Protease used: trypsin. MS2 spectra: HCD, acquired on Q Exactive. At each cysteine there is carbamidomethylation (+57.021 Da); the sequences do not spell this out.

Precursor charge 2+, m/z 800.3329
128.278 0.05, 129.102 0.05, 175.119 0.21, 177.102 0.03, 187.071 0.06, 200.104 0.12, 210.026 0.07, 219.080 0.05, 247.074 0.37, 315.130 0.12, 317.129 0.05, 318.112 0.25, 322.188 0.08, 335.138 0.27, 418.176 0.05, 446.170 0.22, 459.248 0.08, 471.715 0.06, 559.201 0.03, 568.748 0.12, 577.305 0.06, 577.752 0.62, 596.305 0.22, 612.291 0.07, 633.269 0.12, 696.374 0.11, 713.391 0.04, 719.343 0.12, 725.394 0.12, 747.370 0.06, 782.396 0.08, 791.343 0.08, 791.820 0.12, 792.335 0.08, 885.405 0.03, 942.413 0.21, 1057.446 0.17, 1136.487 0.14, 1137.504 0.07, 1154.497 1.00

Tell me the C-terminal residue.
Arginine, R.

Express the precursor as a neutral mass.
By the relation M = (m/z − 1.00728) × 2, M is 1598.651 Da.

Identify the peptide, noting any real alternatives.
MDAQPN[Deamidated]GSSDHHFR
Certainty: 99%
Close rivals: none close

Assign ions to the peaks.
1154.497: y10
577.752: y10++
247.074: b2
318.112: b3
446.170: b4
596.305: y4
942.413: y8
175.119: y1
1057.446: y9
1136.487: y10-H2O
200.104: int(AQ)
791.820: precursor-NH3++
633.269: y11-NH3++
315.130: int(DAQ)
568.748: y10-H2O++
459.248: y3
322.188: y2
187.071: int(DA)
471.715: y8++
418.176: a4
219.080: a2
559.201: int(PN[Deamidated]GSSD)
885.405: y7

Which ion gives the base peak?
The ion y10 accounts for m/z 1154.497: the last 10 residues (PNGSSDHHFR), charge 1+.

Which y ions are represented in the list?
y1, y2, y3, y4, y7, y8, y9 and y10.